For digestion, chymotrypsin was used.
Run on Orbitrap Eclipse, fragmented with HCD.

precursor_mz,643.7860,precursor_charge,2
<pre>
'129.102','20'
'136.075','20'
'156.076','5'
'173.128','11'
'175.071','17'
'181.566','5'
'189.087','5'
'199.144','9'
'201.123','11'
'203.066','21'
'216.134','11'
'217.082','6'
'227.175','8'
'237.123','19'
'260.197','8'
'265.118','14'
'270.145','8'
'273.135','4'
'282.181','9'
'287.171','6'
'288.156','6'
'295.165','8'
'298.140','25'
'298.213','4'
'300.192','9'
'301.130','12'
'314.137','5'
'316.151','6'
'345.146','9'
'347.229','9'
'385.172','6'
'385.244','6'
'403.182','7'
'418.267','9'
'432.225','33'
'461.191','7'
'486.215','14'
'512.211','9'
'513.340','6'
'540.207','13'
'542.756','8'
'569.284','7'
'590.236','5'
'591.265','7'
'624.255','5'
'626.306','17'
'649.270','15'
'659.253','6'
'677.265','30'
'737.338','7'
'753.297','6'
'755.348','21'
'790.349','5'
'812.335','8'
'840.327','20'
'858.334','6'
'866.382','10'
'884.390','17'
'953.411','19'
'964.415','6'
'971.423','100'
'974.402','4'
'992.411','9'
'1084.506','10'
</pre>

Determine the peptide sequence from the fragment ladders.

The neutral mass calculated from the precursor m/z 643.7860 and charge 2+ is 1285.557 Da.

y ions: C-terminus first, starting mass water plus a proton (19.018):
y2 295.165: +276.147 = a gap consistent with L/I + Y
y3 432.225: +137.060 = H
y4 569.284: +137.059 = H
y5 626.306: +57.022 = G
y6 755.348: +129.042 = E
y7 884.390: +129.042 = E
y8 971.423: +87.033 = S
y9 1084.506: +113.083 = L/I
Last y -> MH+ (whole peptide): 202.06 = a gap consistent with A + M, or D + S

b ladder, read from the N-terminal end, beginning with a proton (1.007):
b2 203.066: +202.059 = a gap consistent with A + M, or D + S
b3 316.151: +113.085 = L/I
b4 403.182: +87.031 = S
b 992.411: +589.229 = an unread stretch
End of the b ladder to MH+ - H2O: 276.14 = a gap consistent with L/I + Y

What the steps support is [gap 202.059]LSEEGHH[gap 276.147]; they leave the rest open. I and L are not distinguished.

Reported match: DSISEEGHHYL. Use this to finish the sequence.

Gap 202.059 -> DS (202.059)
Gap 276.147 -> YL (276.147)
Whole peptide: calculated 1285.557 Da, measured 1285.557.

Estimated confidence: 99%
Peak labels:
136.075,imm. Y
173.128,int(SI-CO)
175.071,a2
189.087,int(SE-CO)
201.123,int(SI)
203.066,b2
217.082,int(SE)
273.135,int(HY-CO)
288.156,a3
295.165,y2
298.140,b3-H2O
301.130,int(HY)
316.151,b3
385.172,b4-H2O
403.182,b4
432.225,y3
461.191,int(EGHH)
486.215,y8++
542.756,y9++
569.284,y4
626.306,y5
737.338,y6-H2O
755.348,y6
866.382,y7-H2O
884.390,y7
953.411,y8-H2O
964.415,a9
971.423,y8
974.402,b9-H2O
992.411,b9
1084.506,y9